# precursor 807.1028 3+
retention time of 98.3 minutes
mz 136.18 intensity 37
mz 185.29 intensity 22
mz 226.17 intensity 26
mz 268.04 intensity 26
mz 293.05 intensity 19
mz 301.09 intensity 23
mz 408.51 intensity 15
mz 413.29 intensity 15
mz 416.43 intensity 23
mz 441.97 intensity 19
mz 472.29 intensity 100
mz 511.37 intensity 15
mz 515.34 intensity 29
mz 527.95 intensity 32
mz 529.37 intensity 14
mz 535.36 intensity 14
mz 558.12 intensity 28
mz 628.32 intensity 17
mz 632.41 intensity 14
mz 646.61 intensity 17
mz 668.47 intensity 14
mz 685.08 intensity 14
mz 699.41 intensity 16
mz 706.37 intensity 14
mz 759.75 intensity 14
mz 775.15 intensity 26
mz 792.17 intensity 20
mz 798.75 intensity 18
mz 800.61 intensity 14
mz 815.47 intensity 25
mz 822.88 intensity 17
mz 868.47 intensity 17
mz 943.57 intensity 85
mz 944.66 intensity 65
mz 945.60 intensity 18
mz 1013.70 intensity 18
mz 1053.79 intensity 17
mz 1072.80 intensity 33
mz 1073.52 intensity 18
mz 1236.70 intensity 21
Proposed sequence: ATLAATGLTGITLYEPAEMVVAAR, probability 90%
Modifications: none
Chemical formula: C107H179N27O34S
Theoretical neutral mass: 2418.2828 Da
Protein match: Glycolate oxidase subunit GlcE (glcE, A0AAX3WJ12)
Protein's organism: Methylorubrum extorquens
Peptide ends: one end was not made by the enzyme
Residues whose order the peaks leave open: A1-T6, G7-L8, G10-Y14, P16-A17, V21-R24
Annotation: 472.29 [y9^2]; 943.57 [y9]; 944.66 [y9 M+1]; 136.18 [immonium Y]; 1072.80 [y10]; 515.34 [y5]; 416.43 [y4]; 646.61 [y6]; 822.88 [b17^2]; 1053.79 [b12-H2O]; 699.41 [b8]; 511.37 [b6-H2O]; 800.61 [b9]; 529.37 [b6]

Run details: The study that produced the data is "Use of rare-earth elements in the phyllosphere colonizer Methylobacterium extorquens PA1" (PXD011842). Sample origin: Methylorubrum extorquens PA1. The sample: strain: PA1; material: bacterial cells. Cleaved with trypsin. Data were collected with HCD fragmentation on Orbitrap Fusion. Fragment tolerance: 0.5 m/z.